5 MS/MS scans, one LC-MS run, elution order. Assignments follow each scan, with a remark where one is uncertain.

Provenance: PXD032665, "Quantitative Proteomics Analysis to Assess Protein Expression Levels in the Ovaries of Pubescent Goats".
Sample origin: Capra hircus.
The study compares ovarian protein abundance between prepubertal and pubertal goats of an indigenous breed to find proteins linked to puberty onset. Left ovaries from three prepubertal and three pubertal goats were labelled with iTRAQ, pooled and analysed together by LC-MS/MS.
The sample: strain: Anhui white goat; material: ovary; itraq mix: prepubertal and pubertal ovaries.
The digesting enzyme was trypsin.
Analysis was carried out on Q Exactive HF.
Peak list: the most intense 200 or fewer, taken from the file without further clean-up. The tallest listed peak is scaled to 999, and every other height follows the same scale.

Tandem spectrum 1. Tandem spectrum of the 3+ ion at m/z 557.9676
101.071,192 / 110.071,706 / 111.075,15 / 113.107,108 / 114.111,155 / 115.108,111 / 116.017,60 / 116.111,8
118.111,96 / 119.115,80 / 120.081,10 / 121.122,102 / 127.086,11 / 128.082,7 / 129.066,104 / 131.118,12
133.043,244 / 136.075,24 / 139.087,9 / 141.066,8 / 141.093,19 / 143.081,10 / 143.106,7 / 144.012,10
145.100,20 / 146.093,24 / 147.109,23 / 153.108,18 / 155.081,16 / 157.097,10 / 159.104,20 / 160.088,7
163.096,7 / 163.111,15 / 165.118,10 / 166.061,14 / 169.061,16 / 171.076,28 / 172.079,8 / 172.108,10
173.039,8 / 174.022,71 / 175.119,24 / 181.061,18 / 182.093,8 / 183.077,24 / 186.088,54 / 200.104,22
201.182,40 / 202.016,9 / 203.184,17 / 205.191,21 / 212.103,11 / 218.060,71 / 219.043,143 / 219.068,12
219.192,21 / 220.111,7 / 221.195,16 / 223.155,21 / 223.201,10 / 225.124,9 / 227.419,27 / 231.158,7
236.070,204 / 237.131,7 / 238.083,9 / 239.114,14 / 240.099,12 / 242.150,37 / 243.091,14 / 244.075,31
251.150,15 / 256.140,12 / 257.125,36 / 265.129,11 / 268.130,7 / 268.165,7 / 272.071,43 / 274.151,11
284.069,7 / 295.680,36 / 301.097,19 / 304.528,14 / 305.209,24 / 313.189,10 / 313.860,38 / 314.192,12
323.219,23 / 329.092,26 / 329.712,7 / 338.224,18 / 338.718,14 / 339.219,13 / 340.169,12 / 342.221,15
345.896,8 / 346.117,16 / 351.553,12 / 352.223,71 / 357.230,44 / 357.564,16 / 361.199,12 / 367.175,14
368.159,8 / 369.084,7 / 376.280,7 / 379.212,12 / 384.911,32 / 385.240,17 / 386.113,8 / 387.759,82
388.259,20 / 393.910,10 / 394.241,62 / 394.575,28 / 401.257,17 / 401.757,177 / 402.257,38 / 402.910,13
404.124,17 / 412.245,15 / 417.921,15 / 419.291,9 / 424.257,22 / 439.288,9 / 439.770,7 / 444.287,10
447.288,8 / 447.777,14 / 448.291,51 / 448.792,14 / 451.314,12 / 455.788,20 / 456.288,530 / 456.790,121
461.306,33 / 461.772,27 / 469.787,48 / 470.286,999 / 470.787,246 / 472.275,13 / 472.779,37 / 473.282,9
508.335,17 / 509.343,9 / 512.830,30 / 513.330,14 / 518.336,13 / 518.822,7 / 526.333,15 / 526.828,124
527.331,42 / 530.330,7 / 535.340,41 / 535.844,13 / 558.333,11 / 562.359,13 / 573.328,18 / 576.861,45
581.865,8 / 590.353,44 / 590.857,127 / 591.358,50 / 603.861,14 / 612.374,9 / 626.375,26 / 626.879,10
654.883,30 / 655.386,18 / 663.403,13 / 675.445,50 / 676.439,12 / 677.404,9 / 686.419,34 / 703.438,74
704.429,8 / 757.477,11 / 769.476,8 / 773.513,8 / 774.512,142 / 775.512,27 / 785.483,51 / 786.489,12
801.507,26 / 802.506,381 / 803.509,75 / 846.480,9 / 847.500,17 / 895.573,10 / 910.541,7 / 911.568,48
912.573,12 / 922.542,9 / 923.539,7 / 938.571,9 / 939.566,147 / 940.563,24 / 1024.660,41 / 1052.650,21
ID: (itraq8)-REIVHIQAGQC(cam)G
Conf.: about even, 50%
Other candidates: (itraq8)-REIVHLQAGQC(cam)G [about even, 50%]
The I/L forms fit the peaks equally well.
Matched peaks for the first candidate:
101.071 → immonium Q
110.071 → immonium H
111.075 → immonium H iso1
113.107 → reporter ion
114.111 → reporter ion
115.108 → reporter ion
116.111 → reporter ion
118.111 → reporter ion
119.115 → reporter ion
121.122 → reporter ion
129.066 → internal-AG
133.043 → immonium C(cam)
172.108 → internal-QA-CO
186.088 → internal-GQ
200.104 → internal-QA
218.060 → y2-H2O
223.155 → internal-HI-CO
231.158 → b1^2+
236.070 → y2
242.150 → internal-IQ
251.150 → internal-HI
257.125 → internal-QAG
295.680 → b2^2+
313.189 → internal-IQA
346.117 → y3-H2O
352.223 → b3^2+
401.757 → b4^2+
402.257 → b4^2+ iso1
404.124 → y4-NH3
461.772 → b5-NH3^2+
470.286 → b5^2+
470.787 → b5^2+ iso1
526.828 → b6^2+
527.331 → b6^2+ iso1
562.359 → a2
573.328 → b2-NH3
590.353 → b2
590.857 → b7^2+
591.358 → b7^2+ iso1
626.375 → b8^2+
626.879 → b8^2+ iso1
654.883 → b9^2+
655.386 → b9^2+ iso1
675.445 → a3
703.438 → b3
774.512 → a4
775.512 → a4 iso1
785.483 → b4-NH3
786.489 → b4-NH3 iso1
802.506 → b4
803.509 → b4 iso1
911.568 → a5
912.573 → a5 iso1
922.542 → b5-NH3
923.539 → b5-NH3 iso1
939.566 → b5
940.563 → b5 iso1
1024.660 → a6
1052.650 → b6

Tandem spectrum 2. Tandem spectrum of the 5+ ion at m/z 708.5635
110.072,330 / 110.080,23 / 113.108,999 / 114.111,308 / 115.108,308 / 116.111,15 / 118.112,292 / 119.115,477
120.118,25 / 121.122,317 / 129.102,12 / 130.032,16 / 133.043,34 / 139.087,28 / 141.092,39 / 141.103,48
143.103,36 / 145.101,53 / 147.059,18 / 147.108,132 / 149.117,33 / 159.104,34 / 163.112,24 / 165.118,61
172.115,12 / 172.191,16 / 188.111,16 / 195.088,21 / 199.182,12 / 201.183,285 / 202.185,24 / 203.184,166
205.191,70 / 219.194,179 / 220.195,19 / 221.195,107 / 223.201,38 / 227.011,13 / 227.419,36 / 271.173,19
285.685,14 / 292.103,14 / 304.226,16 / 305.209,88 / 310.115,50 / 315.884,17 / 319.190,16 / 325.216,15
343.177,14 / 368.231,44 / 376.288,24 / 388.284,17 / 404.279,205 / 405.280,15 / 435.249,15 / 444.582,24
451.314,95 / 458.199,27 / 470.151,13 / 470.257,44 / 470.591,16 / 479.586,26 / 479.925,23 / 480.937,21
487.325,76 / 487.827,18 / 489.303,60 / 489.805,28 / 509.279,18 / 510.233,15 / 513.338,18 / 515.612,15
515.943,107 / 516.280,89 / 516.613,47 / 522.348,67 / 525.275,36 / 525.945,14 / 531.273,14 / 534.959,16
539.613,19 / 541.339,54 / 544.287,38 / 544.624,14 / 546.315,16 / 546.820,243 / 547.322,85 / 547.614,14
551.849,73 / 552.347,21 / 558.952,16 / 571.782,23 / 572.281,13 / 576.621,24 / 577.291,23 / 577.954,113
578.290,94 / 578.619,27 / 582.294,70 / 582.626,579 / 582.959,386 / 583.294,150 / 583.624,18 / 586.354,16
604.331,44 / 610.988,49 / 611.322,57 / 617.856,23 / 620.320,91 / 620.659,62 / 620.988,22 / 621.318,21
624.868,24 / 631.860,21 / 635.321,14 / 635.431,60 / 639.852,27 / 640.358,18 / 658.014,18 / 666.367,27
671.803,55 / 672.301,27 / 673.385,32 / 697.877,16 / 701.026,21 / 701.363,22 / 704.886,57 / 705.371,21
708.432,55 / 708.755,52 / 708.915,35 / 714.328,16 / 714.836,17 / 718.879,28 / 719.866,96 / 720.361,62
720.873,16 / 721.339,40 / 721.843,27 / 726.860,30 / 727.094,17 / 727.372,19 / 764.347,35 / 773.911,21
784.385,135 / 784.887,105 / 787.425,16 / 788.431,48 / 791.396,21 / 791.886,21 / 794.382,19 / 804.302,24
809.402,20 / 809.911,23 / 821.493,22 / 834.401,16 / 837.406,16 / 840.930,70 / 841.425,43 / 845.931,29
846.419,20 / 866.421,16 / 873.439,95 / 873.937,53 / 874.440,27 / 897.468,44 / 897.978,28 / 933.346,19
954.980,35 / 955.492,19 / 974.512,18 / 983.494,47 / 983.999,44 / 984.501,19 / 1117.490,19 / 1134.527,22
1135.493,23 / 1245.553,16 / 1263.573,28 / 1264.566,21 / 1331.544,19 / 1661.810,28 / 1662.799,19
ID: (itraq8)-VHK(itraq8)EC(cam)C(pam)HGDLLEC(cam)ADDRADLAK(itraq8)
Conf.: highly likely, 90%
Formula: C127[13C]21H244N43[15N]3O47S3 | Calculated monoisotopic mass: 3537.7895 Da | Residues whose order the peaks leave open: A18-D19
Matched peaks:
110.072 → immonium H
113.108 → reporter ion
114.111 → reporter ion
115.108 → reporter ion
116.111 → reporter ion
118.112 → reporter ion
119.115 → reporter ion
120.118 → reporter ion
121.122 → reporter ion
133.043 → immonium C(cam)
195.088 → internal-HG
271.173 → b2^2+
310.115 → internal-HGD
325.216 → b3^3+
368.231 → b4^3+
376.288 → a1
404.279 → b1
405.280 → b1 iso1
451.314 → y1
458.199 → internal-ADDR
479.586 → b6^3+
487.325 → b3^2+
487.827 → b3^2+ iso1
489.303 → y6^2+
489.805 → y6^2+ iso1
513.338 → a2
522.348 → y2
525.275 → b7^3+
541.339 → b2
544.287 → b8^3+
544.624 → b8^3+ iso1
546.820 → y7^2+
547.322 → y7^2+ iso1
551.849 → b4^2+
552.347 → b4^2+ iso1
582.626 → b9^3+
582.959 → b9^3+ iso1
583.294 → b9^3+ iso2
583.624 → b9^3+ iso3
604.331 → y8^2+
620.320 → b10^3+
620.659 → b10^3+ iso1
620.988 → b10^3+ iso2
621.318 → b10^3+ iso3
631.860 → b5^2+
635.431 → y3
639.852 → y9^2+
640.358 → y9^2+ iso1
658.014 → b11^3+
701.026 → b12^3+
701.363 → b12^3+ iso1
718.879 → b6^2+
719.866 → y10^2+
720.361 → y10^2+ iso1
784.385 → y11^2+
784.887 → y11^2+ iso1
787.425 → b7^2+
821.493 → y5
840.930 → y12^2+
841.425 → y12^2+ iso1
873.439 → b9^2+
873.937 → b9^2+ iso1
874.440 → b9^2+ iso2
897.468 → y13^2+
954.980 → y14^2+
983.494 → y15^2+
983.999 → y15^2+ iso1
984.501 → y15^2+ iso2

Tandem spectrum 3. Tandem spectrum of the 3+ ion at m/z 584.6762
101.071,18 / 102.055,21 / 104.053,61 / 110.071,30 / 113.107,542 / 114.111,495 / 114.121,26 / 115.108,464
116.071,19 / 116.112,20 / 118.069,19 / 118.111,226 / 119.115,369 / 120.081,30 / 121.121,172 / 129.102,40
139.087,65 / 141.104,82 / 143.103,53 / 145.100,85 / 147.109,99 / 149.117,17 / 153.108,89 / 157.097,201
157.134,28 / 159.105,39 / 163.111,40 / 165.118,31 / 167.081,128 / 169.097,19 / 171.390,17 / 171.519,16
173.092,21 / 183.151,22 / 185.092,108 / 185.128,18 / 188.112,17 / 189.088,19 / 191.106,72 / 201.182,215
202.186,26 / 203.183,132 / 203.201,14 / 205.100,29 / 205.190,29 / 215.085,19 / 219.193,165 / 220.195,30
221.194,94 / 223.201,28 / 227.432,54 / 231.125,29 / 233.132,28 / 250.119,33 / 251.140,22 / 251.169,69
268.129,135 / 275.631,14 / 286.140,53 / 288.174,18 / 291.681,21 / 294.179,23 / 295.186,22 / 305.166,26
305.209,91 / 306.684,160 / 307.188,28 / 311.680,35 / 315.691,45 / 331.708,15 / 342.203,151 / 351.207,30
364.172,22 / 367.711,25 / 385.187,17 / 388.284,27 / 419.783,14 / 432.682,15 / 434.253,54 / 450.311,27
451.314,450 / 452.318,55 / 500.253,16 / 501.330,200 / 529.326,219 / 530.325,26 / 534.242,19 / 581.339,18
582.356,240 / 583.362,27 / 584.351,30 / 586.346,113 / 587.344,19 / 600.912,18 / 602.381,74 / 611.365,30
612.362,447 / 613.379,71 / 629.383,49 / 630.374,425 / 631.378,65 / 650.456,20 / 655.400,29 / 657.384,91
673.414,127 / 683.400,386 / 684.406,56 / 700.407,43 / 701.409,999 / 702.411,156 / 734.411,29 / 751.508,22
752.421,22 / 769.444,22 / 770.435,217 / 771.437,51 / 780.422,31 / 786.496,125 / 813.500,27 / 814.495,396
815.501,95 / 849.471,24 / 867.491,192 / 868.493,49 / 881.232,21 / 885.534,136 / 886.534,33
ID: (itraq8)-E(-h2o)ITALAPSTMK(itraq8)
Conf.: about even, 45%
Other candidates: (itraq8)-EIT(-h2o)ALAPSTMK(itraq8) [less likely, 35%]
The doubt is over which residue is modified.
Matched peaks for the first candidate:
104.053 → immonium M
113.107 → reporter ion
114.111 → reporter ion
114.121 → reporter ion
115.108 → reporter ion
116.112 → reporter ion
118.111 → reporter ion
119.115 → reporter ion
121.121 → reporter ion
157.097 → internal-PS-CO
157.134 → internal-AL-CO
167.081 → internal-PS-H2O
169.097 → internal-AP
173.092 → internal-TA
185.092 → internal-PS
185.128 → internal-AL
189.088 → internal-ST
268.129 → internal-PST-H2O
286.140 → internal-PST
291.681 → y2^2+
305.209 → tag ion
342.203 → y3^2+
434.253 → y5^2+
451.314 → y1
452.318 → y1 iso1
501.330 → a2
529.326 → b2
530.325 → b2 iso1
582.356 → y2
583.362 → y2 iso1
602.381 → a3
612.362 → y9^2+
630.374 → b3
631.378 → b3 iso1
673.414 → a4
683.400 → y3
684.406 → y3 iso1
701.409 → b4
702.411 → b4 iso1
752.421 → y4-H2O
770.435 → y4
771.437 → y4 iso1
786.496 → a5
814.495 → b5
815.501 → b5 iso1
849.471 → y5-H2O
867.491 → y5
868.493 → y5 iso1
885.534 → b6
886.534 → b6 iso1

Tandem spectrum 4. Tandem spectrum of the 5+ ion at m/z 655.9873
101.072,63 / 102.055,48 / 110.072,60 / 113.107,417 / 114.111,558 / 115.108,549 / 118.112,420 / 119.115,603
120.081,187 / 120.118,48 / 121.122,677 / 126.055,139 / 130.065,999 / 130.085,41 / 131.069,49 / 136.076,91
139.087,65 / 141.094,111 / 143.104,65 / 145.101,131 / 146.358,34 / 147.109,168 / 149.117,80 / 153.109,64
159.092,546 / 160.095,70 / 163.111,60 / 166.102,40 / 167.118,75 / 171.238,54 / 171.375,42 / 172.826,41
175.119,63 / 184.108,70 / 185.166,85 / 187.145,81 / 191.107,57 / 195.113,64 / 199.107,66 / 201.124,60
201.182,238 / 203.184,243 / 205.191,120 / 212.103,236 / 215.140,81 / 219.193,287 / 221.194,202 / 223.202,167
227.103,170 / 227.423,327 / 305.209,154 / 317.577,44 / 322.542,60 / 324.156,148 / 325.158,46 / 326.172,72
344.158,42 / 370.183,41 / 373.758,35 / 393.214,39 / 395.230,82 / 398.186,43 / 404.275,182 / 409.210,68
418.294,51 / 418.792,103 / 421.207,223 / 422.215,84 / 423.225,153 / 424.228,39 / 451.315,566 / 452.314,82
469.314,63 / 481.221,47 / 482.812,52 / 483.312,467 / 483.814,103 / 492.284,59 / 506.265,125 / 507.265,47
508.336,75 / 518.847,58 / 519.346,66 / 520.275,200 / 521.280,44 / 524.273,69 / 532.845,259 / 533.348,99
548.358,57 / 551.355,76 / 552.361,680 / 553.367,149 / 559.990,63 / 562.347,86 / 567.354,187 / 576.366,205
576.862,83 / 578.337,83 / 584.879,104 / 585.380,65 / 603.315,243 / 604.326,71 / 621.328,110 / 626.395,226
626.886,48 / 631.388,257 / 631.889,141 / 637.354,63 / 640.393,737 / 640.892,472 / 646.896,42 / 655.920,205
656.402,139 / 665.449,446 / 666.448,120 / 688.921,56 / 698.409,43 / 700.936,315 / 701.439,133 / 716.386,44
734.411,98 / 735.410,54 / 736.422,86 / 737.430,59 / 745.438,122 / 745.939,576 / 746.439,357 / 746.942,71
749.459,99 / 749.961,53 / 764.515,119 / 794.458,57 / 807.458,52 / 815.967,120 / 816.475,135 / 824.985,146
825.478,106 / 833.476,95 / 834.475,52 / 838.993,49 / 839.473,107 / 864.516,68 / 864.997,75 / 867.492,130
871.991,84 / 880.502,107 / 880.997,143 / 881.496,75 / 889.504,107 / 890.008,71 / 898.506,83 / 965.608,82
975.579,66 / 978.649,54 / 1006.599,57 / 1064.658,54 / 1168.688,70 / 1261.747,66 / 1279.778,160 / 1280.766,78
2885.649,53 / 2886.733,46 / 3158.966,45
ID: (itraq8)-VK(itraq8)EVSQPNWTPPPEVTLVLTK(itraq8) selected as M+1
Conf.: almost certain, 99%
Formula: C130[13C]21H248N35[15N]3O41 | Calculated monoisotopic mass: 3273.9105 Da | Residues whose order the peaks leave open: P12-V15, T16-L17
Matched peaks:
101.072 → immonium Q
102.055 → immonium E
113.107 → reporter ion
114.111 → reporter ion
115.108 → reporter ion
118.112 → reporter ion
119.115 → reporter ion
120.118 → reporter ion
121.122 → reporter ion
159.092 → immonium W
160.095 → immonium W iso1
167.118 → internal-PP-CO
184.108 → internal-PN-CO
187.145 → internal-TL-CO
195.113 → internal-PP
199.107 → internal-TP
201.124 → internal-VT
212.103 → internal-PN
215.140 → internal-TL
227.103 → internal-PE
305.209 → tag ion
324.156 → internal-PPE
325.158 → internal-PPE iso1
326.172 → internal-PEV
373.758 → y4-H2O^2+
393.214 → internal-TPPP
404.275 → b1
418.792 → b2^2+
421.207 → internal-PPPE
422.215 → internal-PPPE iso1
423.225 → internal-PPEV
424.228 → internal-PPEV iso1
451.315 → y1
452.314 → y1 iso1
483.312 → b3^2+
483.814 → b3^2+ iso1
520.275 → internal-PPPEV
521.280 → internal-PPPEV iso1
532.845 → b4^2+
533.348 → b4^2+ iso1
552.361 → y2
553.367 → y2 iso1
562.347 → internal-K(itraq8)E
567.354 → b5-H2O^2+
576.366 → b5^2+
576.862 → b5^2+ iso1
631.388 → b6-H2O^2+
631.889 → b6-H2O^2+ iso1
637.354 → internal-PPEVTL
640.393 → b6^2+
640.892 → b6^2+ iso1
665.449 → y3
666.448 → y3 iso1
688.921 → b7^2+
700.936 → y10^2+
701.439 → y10^2+ iso1
745.939 → b8^2+
746.439 → b8^2+ iso1
746.942 → b8^2+ iso2
749.459 → y11^2+
749.961 → y11^2+ iso1
764.515 → y4
838.993 → b9^2+
880.502 → b10-H2O^2+
880.997 → b10-NH3^2+
881.496 → b10-NH3^2+ iso1
889.504 → b10^2+
890.008 → b10^2+ iso1
965.608 → b3
978.649 → y6
1261.747 → b6-H2O
1279.778 → b6

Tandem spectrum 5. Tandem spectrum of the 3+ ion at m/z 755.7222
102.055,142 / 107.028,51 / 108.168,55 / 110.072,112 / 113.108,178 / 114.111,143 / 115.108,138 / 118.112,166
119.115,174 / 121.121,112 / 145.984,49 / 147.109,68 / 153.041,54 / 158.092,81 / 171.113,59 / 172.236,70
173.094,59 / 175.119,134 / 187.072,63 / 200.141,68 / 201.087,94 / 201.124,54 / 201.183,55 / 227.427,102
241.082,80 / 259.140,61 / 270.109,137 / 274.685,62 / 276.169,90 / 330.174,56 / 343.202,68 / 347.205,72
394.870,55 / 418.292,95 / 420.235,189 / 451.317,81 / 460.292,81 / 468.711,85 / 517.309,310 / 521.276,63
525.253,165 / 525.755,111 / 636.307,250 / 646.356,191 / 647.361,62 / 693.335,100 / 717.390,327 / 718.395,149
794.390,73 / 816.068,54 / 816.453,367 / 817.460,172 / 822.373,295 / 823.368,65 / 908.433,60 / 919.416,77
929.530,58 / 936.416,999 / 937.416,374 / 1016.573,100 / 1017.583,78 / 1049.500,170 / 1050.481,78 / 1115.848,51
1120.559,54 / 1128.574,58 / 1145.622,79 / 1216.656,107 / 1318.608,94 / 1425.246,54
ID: (itraq8)-DTN(deam)GENIAESLVAEGLATR
Conf.: almost certain, 98%
Formula: C87[13C]7H157N26[15N]O37 | Calculated monoisotopic mass: 2264.1439 Da | Residues whose order the peaks leave open: T2-N3
Matched peaks:
102.055 → immonium E
113.108 → reporter ion
114.111 → reporter ion
115.108 → reporter ion
118.112 → reporter ion
119.115 → reporter ion
121.121 → reporter ion
158.092 → y1-NH3
171.113 → internal-VA
175.119 → y1
187.072 → internal-GE
201.087 → internal-AE
201.124 → internal-SL
259.140 → y2-NH3
276.169 → y2
330.174 → y3-NH3
347.205 → y3
420.235 → b1
460.292 → y4
517.309 → y5
636.307 → b3
646.356 → y6
647.361 → y6 iso1
693.335 → b4
717.390 → y7
718.395 → y7 iso1
816.453 → y8
817.460 → y8 iso1
822.373 → b5
929.530 → y9
936.416 → b6
937.416 → b6 iso1
1016.573 → y10
1017.583 → y10 iso1
1049.500 → b7
1120.559 → b8
1128.574 → y11-NH3
1145.622 → y11
1216.656 → y12
1318.608 → b10-H2O